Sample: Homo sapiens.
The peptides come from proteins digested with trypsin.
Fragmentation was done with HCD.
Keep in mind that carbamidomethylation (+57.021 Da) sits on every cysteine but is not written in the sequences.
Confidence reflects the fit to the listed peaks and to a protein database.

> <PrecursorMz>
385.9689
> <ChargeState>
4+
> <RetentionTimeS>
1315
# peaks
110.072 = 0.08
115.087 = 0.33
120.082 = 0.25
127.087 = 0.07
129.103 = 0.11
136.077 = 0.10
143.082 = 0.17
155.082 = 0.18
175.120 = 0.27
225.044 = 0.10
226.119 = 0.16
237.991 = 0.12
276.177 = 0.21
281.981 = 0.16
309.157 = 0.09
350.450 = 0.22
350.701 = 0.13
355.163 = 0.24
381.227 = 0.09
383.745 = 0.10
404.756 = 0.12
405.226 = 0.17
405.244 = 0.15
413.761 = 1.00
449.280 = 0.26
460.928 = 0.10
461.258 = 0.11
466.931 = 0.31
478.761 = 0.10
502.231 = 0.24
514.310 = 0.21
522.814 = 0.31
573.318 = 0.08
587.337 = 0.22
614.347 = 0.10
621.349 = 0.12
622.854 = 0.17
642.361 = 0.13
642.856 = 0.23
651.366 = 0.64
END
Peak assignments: 413.761 [y6^2+], 651.366 [y11^2+], 115.087 [a2], 466.931 [y12^3+], 522.814 [y8^2+], 175.120 [y1], 449.280 [y7^2+], 120.082 [F immonium], 502.231 [PGAEF internal], 355.163 [PGAE internal], 642.856 [y11-NH3^2+], 587.337 [y9^2+], 350.450 [y12^4+], 276.177 [y6^3+], 155.082 [PG internal], 143.082 [b2], 622.854 [y10^2+], 226.119 [APG internal], 405.244 [y6-NH3^2+], 350.701 [y12^4+ 13C], 642.361 [y11-H2O^2+], 614.347 [y10-NH3^2+], 127.087 [PG-CO internal]
Proposed peptide: AAPGAEFAPNKRRR
How sure: confident, 99%
Alternative assignments: none
Modifications: none
Theoretical neutral mass: 1539.8382 Da
Error: +5.3 ppm
Share of listed intensity explained: 75%